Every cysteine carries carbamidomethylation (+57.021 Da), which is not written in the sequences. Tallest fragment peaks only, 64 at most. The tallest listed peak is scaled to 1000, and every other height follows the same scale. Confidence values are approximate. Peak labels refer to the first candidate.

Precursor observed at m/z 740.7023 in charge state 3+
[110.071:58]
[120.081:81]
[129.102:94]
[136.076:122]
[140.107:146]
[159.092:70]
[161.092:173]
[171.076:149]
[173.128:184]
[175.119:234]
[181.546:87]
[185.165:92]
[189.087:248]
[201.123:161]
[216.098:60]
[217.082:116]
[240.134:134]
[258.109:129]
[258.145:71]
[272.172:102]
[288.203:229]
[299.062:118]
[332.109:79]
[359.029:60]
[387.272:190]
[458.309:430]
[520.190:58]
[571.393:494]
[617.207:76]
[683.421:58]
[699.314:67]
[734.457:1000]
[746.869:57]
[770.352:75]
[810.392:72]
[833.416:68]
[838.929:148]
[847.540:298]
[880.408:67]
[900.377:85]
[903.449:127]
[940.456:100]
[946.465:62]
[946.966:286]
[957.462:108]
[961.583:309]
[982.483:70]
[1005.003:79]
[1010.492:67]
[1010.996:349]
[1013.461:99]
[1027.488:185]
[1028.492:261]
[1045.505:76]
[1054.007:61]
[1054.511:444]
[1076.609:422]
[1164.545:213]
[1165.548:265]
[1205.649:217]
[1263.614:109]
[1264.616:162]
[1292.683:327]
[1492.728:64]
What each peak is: 110.071 imm(H), 136.076 imm(Y), 173.128 a2+, 175.119 y1+, 201.123 b2+, 240.134 b3-H2O+, 258.145 b3+, 699.314 y5+, 770.352 y6+, 940.456 y8+, 946.465 y16++, 1010.492 y18++, 1027.488 y9+, 1045.505 y19-NH3++, 1054.007 y19++, 1164.545 y10+, 1165.548 y10+ isotope, 1263.614 y11+, 1264.616 y11+ isotope
Peptide: ISGASEK(+56.03)DIVHSGLAYTMER
Posterior probability: 85%
Next best: another sequence or form, 15%
Modifications: propionylation on K7
Molecular formula: C95H154N26O33S
Bonds covered: 11 of 19
Protein: Glutamate dehydrogenase 1, mitochondrial (GLUD1, P00367)
Location: 497-516
Order not shown by the fragments: S5-I9, G13-L14, Y16-E19

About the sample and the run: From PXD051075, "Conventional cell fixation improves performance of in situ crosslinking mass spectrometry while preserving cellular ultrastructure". The study covers Escherichia coli and Homo sapiens. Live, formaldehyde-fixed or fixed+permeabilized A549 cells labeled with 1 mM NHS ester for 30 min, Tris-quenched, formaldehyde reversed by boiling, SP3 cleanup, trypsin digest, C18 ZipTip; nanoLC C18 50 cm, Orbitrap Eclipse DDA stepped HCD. The protease here was trypsin. Data were collected with HCD fragmentation on Orbitrap Eclipse.